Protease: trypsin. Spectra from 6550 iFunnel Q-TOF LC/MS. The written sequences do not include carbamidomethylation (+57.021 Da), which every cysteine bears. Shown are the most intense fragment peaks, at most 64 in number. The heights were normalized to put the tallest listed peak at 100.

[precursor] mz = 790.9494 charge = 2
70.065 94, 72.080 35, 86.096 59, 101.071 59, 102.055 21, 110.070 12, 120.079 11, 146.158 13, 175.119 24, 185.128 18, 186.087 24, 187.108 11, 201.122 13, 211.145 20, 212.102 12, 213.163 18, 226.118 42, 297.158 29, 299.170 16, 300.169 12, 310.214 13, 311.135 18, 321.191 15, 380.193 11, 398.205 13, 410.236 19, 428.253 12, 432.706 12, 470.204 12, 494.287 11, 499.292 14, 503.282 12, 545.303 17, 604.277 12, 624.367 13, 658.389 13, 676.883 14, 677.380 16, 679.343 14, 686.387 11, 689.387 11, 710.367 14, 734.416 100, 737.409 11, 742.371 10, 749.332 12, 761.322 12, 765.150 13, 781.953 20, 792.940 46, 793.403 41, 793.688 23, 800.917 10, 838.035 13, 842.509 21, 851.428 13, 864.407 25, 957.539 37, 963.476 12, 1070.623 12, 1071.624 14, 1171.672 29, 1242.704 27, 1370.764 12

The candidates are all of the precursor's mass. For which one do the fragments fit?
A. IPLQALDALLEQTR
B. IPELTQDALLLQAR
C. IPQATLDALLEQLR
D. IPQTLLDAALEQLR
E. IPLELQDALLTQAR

The answer is C. How many b and y ions match? 4 for A, 4 for B, 13 for C, 7 for D and 4 for E.

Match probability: 99%
Ions assigned:
imm P: 70.065
imm L/I: 86.096
imm Q: 101.071
imm E: 102.055
y1: 175.119
AL internal: 185.128
b2: 211.145
PQ internal: 226.118
PQA internal: 297.158
b3-H2O: 321.191
PQAT internal: 398.205
b4: 410.236
y4: 545.303
b6: 624.367
y5: 658.389
y12-H2O++: 676.883
y12-NH3++: 677.380
y13++: 734.416
prec-H2O++: 781.953
b8-NH3: 793.403
y7: 842.509
y8: 957.539
y9: 1070.623
y9 isotope: 1071.624
y10: 1171.672
y11: 1242.704
y12: 1370.764